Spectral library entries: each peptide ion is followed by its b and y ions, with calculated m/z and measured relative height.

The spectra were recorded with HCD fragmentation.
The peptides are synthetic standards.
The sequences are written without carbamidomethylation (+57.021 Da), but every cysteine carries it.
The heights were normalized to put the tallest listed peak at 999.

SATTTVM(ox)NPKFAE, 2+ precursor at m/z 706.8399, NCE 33
148.060 310 y1
159.076 629 b2
219.098 220 y2
260.124 350 b3
366.166 140 y3
476.234 40 y8^2+
494.261 180 y4
526.758 40 y9^2+
561.288 40 b6
577.282 50 y10^2+
591.314 999 y5
705.357 350 y6
852.392 549 y7
951.460 360 y8
1052.508 390 y9
1153.556 200 y10
1194.582 40 b11
1254.604 50 y11

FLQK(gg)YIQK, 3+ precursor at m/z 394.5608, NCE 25
147.113 649 y1
194.631 60 y3^2+
261.160 729 b2
275.171 509 y2
316.182 80 b4^2+
388.255 799 y3
389.218 240 b3
397.232 190 y5^2+
461.261 370 y6^2+
517.803 400 y7^2+
551.319 999 y4
631.356 110 b4
793.457 330 y5
794.420 170 b5
921.515 70 y6

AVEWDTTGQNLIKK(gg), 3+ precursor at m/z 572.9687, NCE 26
171.113 999 b2
261.156 430 y1
300.155 410 b3
389.251 679 y2
457.775 120 y7^2+
502.335 649 y3
508.298 120 y8^2+
558.822 340 y9^2+
601.262 110 b5
615.419 290 y4
616.336 430 y10^2+
702.309 60 b6
709.375 879 y11^2+
729.462 440 y5
773.897 909 y12^2+
857.520 140 y6
914.542 340 y7
1015.589 170 y8
1102.480 90 b10
1116.637 120 y9
1231.664 140 y10

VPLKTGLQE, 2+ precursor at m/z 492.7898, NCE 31
148.060 90 y1
197.128 70 b2
276.119 40 y2
310.213 10 b3
419.263 20 b8^2+
443.256 999 y8^2+
547.272 20 y5
675.367 120 y6
709.461 30 b7
788.451 150 y7
837.519 20 b8
885.504 130 y8

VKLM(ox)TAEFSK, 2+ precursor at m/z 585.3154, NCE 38
147.113 689 y1
228.171 659 b2
234.145 999 y2
341.255 320 b3
381.213 819 y3
471.734 30 y8^2+
488.290 30 b4
510.256 270 y4
535.781 519 y9^2+
581.293 250 y5
589.338 20 b5
660.375 30 b6
682.341 410 y6
789.417 80 b7
829.376 240 y7
936.486 20 b8
942.460 380 y8
1070.555 30 y9

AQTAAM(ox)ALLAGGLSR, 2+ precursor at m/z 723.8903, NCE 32
175.119 340 y1
200.103 719 b2
262.151 100 y2
301.151 340 b3
372.188 110 b4
375.235 40 y3
432.257 80 y4
443.225 80 b5
489.278 619 y5
560.315 979 y6
590.260 40 b6
661.297 50 b7
673.399 999 y7
774.381 50 b8
786.483 729 y8
857.520 839 y9
887.466 50 b9
1004.556 539 y10
1075.593 509 y11
1146.630 360 y12
1247.678 370 y13
1375.736 40 y14

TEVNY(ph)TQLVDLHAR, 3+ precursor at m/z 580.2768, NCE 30
175.119 200 y1
231.098 769 b2
246.156 140 y2
248.653 90 y4^2+
306.167 50 y5^2+
355.701 110 y6^2+
383.215 220 y3
412.243 120 y7^2+
444.209 30 b4
496.299 400 y4
526.796 50 y9^2+
611.326 999 y5
648.311 110 y10^2+
687.239 120 b5
705.332 420 y11^2+
710.394 679 y6
754.867 370 y12^2+
819.388 170 y13^2+
823.478 430 y7
916.345 120 b7
951.537 180 y8
1052.585 190 y9
1295.614 40 y10

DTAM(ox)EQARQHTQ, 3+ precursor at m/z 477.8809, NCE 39
147.076 847 y1
217.082 695 b2
248.124 999 y2
288.119 65 b3
370.694 87 y6^2+
385.183 217 y3
434.723 152 y7^2+
499.244 413 y8^2+
513.242 109 y4
572.762 413 y9^2+
608.280 261 y10^2+
669.343 217 y5
740.380 369 y6
868.438 282 y7
997.481 348 y8

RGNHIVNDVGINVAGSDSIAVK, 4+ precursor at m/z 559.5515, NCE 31
147.113 60 y1
246.181 20 y2
289.662 30 b5^2+
317.218 40 y3
339.196 20 b6^2+
396.217 40 b7^2+
453.731 380 b8^2+
463.585 20 b13^3+
465.232 50 b4
503.265 160 b9^2+
506.271 20 b15^3+
517.334 40 y5
531.776 999 b10^2+
578.316 50 b5
588.318 170 b11^2+
632.361 40 y6
645.339 350 b12^2+
677.384 60 b6
694.873 60 b13^2+
719.393 70 y7
776.415 420 y8
791.427 20 b7
829.441 20 y17^2+
847.452 290 y9
906.454 20 b8
946.520 50 y10
1005.522 20 b9
1060.563 20 y11
1062.544 100 b10

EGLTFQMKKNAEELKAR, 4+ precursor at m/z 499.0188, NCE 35
175.119 759 y1
187.071 130 b2
187.629 30 y3^2+
244.171 250 y4^2+
246.156 320 y2
300.155 30 b3
308.692 50 y5^2+
353.537 30 y9^3+
373.214 50 y6^2+
374.251 480 y3
396.235 60 y10^3+
408.732 130 y7^2+
439.915 140 y11^3+
465.754 100 y8^2+
482.601 190 y12^3+
487.335 340 y4
529.801 370 y9^2+
531.624 999 y13^3+
565.307 979 y14^3+
593.849 380 y10^2+
603.001 70 y15^3+
616.378 340 y5
622.008 60 y16^3+
659.369 509 y11^2+
723.398 240 y12^2+
745.420 200 y6
796.932 130 y13^2+
816.457 220 y7
847.456 70 y14^2+
930.500 210 y8
1058.595 110 y9
1186.690 30 y10

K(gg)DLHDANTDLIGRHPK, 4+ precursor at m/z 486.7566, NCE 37
147.113 260 y1
244.166 919 y2
297.677 70 y5^2+
354.219 120 y6^2+
358.172 40 b2
362.175 30 b5^2+
381.224 110 y3
397.693 30 b6^2+
410.761 300 y7^2+
454.715 40 b7^2+
468.275 60 y8^2+
471.256 30 b3
491.923 230 y13^3+
518.799 110 y9^2+
529.618 80 y14^3+
537.326 50 y4
567.960 120 y15^3+
575.820 160 y10^2+
594.347 999 y5
611.339 260 y11^2+
668.852 340 y12^2+
707.431 529 y6
737.381 280 y13^2+
793.924 130 y14^2+
820.515 240 y7
935.542 130 y8
1036.590 60 y9
1124.497 30 b9
1150.633 20 y10
1221.670 40 y11
1336.697 40 y12